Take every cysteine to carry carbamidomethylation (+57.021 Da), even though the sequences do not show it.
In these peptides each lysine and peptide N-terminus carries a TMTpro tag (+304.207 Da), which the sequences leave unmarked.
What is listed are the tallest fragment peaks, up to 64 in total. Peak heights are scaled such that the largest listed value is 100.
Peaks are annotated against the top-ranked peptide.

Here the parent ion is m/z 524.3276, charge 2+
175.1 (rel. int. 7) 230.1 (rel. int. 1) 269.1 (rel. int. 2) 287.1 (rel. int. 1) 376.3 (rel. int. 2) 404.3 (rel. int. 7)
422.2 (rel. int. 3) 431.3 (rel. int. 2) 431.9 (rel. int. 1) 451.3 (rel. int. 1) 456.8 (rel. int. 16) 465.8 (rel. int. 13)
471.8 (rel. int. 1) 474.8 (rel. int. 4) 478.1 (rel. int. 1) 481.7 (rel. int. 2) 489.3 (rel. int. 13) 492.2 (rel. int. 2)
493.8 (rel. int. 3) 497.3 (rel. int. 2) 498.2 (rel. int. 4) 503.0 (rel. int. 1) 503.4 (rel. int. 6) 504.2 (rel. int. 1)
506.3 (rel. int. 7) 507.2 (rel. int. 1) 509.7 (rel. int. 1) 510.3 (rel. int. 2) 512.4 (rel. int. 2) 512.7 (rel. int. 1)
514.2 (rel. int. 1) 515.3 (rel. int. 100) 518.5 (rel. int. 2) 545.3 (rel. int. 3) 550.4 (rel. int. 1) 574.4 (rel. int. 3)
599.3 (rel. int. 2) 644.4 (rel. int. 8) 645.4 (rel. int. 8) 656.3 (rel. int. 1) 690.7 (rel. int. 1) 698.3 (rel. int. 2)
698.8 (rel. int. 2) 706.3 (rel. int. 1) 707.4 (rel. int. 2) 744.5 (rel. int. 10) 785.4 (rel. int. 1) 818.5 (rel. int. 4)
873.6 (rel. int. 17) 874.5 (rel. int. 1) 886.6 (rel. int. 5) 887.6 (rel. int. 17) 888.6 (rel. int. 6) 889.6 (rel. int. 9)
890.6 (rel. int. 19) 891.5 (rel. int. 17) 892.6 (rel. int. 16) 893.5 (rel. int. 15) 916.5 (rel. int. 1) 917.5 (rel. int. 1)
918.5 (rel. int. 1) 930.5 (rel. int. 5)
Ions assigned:
175.1 → y1 +R
545.3 → y5
644.4 → y6 +V
404.3 → b1 +V
503.4 → b2 +V
574.4 → b3 +A
645.4 → b4 +A
744.5 → b5 +V
873.6 → b6 +E
515.3 → precursor-H2O++
874.5 → b6 isotope
Putative peptide: VVAAVER
Posterior probability: 98%
Modified residues: only the fixed ones
Error: -0.2 ppm
Intensity explained: 43%
Bond coverage: 6 of 6
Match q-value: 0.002
Stretches of unproven order: none

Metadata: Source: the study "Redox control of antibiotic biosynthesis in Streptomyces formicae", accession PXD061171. The sample was taken from Streptomyces formicae. Conditions of this sample: material: whole-cell biomass; medium: SFM agar; time: 5 days growth. Digestion of the proteins employed trypsin. Fragmentation: CID; instrument: Orbitrap Eclipse. Fragment masses are of low resolution, good to about 0.5 m/z.